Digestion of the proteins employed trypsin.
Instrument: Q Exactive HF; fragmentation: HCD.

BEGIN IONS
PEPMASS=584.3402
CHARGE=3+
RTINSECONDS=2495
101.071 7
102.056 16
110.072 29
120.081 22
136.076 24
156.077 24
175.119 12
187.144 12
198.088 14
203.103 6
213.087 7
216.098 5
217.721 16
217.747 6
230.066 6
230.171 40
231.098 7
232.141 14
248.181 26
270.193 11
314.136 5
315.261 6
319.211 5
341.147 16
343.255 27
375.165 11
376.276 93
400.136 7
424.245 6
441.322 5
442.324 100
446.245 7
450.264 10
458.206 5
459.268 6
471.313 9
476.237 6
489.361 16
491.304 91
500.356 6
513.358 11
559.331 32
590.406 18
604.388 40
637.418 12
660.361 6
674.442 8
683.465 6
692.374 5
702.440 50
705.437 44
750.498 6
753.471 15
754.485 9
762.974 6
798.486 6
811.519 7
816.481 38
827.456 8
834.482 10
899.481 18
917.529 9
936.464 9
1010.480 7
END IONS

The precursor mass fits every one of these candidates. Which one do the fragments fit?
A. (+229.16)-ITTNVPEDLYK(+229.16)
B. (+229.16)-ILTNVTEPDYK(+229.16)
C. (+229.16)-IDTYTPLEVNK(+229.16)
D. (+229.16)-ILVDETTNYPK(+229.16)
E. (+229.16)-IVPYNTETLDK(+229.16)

Answer: E ((+229.16)-IVPYNTETLDK(+229.16)). Count the b and y ions that match: 2 for A, 2 for B, 3 for C, 2 for D and 10 for E.

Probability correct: 0.99
Fragment matches: 376.276 is y1 +K(+229.16); 491.304 is y2 +D; 604.388 is y3 +L; 705.437 is y4 +T; 834.482 is y5 +E; 343.255 is b1 +(+229.16)-I; 442.324 is b2 +V; 702.440 is b4 +PY; 816.481 is b5 +N; 917.529 is b6 +T; 315.261 is a1; 674.442 is a4; 198.088 is internal NT-H2O; 203.103 is internal TE-CO; 213.087 is internal TE-H2O; 216.098 is internal NT; 231.098 is internal TE; 375.165 is internal PYN; 102.056 is immonium E; 136.076 is immonium Y; 230.171 is intact tag